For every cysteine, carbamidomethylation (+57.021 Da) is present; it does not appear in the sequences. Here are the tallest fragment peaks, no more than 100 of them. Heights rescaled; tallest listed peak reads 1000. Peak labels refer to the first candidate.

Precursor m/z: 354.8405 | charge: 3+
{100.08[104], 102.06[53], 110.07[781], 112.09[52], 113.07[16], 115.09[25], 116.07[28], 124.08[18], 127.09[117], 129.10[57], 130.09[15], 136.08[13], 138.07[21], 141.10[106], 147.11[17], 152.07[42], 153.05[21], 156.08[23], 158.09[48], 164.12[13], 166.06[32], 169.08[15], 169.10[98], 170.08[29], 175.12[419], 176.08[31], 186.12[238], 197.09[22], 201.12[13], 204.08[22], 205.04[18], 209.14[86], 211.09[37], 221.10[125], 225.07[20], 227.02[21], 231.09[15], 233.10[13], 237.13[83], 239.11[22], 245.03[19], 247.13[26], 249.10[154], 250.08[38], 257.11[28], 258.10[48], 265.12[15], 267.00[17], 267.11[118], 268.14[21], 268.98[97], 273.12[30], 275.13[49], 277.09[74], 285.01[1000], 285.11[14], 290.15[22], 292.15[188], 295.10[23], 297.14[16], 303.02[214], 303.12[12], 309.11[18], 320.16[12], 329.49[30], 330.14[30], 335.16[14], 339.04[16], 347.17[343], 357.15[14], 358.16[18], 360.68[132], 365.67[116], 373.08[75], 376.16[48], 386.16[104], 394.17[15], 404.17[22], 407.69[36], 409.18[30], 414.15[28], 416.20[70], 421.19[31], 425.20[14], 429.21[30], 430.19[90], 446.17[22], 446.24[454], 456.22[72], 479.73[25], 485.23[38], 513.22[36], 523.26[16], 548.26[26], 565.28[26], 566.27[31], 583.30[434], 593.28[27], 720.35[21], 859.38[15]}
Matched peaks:
175.12 y1 +R
290.15 y2 +D
347.17 y3 +G
446.24 y4 +V
583.30 y5 +H
292.15 y5^2+
720.35 y6 +H
360.68 y6^2+
425.20 y7^2+ +E
158.09 y1-NH3
273.12 y2-NH3
330.14 y3-NH3
429.21 y4-NH3
565.28 y5-H2O
566.27 y5-NH3
416.20 y7-H2O^2+
197.09 b2-NH3
186.12 a2
209.14 int HV-CO
237.13 int HV
239.11 int EH-CO
247.13 int HH-CO
249.10 int EH-H2O
267.11 int EH
275.13 int HH
386.16 int EHH-H2O
404.17 int EHH
409.18 int HVGD
102.06 E immonium
110.07 H immonium
112.09 R-NH3 immonium
Peptide: NVEHHVGDR
Assignment confidence: high, 99%
PTMs: none | Chemical formula: C43H67N17O15 | Monoisotopic mass: 1061.5003 Da | Precursor mass error: -0.5 ppm | Matched intensity: 53% | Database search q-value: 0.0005 | Precursor neutral mass: 1061.500 Da | Specificity: one end was not made by the enzyme | Order not shown by the fragments: N1-V2

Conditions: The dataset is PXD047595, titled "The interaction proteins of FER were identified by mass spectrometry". Sample species: Arabidopsis thaliana. The enzyme used for digestion was trypsin. Instrument: Q Exactive Plus, HCD.